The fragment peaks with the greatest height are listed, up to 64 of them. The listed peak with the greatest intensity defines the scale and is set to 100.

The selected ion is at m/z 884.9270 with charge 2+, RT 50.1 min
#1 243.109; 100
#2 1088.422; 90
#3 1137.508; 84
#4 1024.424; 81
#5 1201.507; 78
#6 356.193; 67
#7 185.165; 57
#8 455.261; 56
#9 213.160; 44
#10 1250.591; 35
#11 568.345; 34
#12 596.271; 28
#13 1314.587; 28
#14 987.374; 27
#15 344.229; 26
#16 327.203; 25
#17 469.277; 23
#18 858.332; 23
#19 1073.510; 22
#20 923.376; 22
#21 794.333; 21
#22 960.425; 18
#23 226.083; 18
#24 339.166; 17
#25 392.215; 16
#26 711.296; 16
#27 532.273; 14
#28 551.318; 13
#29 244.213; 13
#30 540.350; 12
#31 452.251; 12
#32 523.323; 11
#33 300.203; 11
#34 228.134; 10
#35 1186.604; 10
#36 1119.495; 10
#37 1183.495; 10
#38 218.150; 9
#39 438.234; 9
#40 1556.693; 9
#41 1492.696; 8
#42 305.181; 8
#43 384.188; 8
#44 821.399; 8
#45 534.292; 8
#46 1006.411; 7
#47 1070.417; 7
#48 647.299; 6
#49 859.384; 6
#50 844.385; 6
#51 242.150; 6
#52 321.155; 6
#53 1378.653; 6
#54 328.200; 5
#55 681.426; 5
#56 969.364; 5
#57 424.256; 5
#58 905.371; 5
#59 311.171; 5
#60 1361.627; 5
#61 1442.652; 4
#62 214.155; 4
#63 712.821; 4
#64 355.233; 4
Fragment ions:
mz,ion
185.17,a2
213.16,b2
214.16,QL-CO internal
218.15,y2
228.13,IN internal
242.15,QL internal
243.11,NQ internal
305.18,y3
327.20,b3
355.23,QLL internal
356.19,INQ internal
392.22,y4
438.23,b4-NH3
455.26,b4
469.28,INQL internal
532.27,y6-CH4SO
540.35,a5
551.32,b5-NH3
568.35,b5
596.27,y6
647.30,y7-CH4SO
681.43,b6
711.30,y7
712.82,y13-H2O 2+
794.33,y8-CH4SO
858.33,y8
923.38,y9-CH4SO
969.36,y9-H2O
987.37,y9
1024.42,y10-CH4SO
1070.42,y10-H2O
1088.42,y10
1137.51,y11-CH4SO
1183.50,y11-H2O
1201.51,y11
1250.59,y12-CH4SO
1314.59,y12
1378.65,y13-CH4SO
1442.65,y13
1492.70,y14-CH4SO
1556.69,y14
Candidate sequences:
1. VINQLLTEM(ox)DGM(ox)SSAK | secure, 99%
Modified residues: oxidation on M9 and oxidation on M12
Share of listed intensity explained: 82%
Cleavages seen: 12 of 15
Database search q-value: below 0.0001
From protein: Cell division cycle protein 48, putative (EHI_045120, C4LTC5)
Observed mass: 1767.839 Da
Order not fixed by the main ion series: V1-I2, G11-M12, A15-K16

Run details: This sample is of Entamoeba histolytica HM-1:IMSS origin. Experimental condition: strain: HM-1:IMSS; material: trophozoites; genotype: empty vector (pEhEx-HA mock); treatment: DSP crosslinking; medium: BIS medium; extract: anti-HA co-immunoprecipitation eluate. Digestion enzyme: trypsin. Acquired on Orbitrap Fusion Lumos.